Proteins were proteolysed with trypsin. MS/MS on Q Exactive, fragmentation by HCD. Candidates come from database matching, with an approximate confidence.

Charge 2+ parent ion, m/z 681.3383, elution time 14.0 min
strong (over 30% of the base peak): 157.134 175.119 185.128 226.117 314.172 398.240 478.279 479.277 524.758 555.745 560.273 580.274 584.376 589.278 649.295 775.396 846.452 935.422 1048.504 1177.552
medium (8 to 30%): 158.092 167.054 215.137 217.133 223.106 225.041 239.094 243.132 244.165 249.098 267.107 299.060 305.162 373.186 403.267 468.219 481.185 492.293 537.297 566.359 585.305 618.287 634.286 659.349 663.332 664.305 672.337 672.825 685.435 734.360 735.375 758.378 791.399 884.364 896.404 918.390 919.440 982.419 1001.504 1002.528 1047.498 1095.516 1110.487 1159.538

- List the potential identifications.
  ALELC[+57.0215]NEEQKK
Reliability: 98%

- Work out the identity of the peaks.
  157.134: a2+ | 185.128: b2+ | 314.172: b3+ | 403.267: y3+ | 468.219: y7++ | 524.758: y8++ | 580.274: y9-H2O++ | 589.278: y9++ | 672.337: prec-H2O++ | 672.825: prec-NH3++ | 775.396: y6+ | 918.390: y7-NH3+ | 935.422: y7+ | 1048.504: y8+ | 1159.538: y9-H2O+ | 1177.552: y9+

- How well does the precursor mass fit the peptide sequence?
  The computed m/z is 681.3401; the error is therefore -2.7 ppm.

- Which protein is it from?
  Farnesyl pyrophosphate synthase 1-like (LOC104216370, A0A1U7V9H7, Nicotiana sylvestris), residues 263 to 273; number of other genes with the same peptide: 3.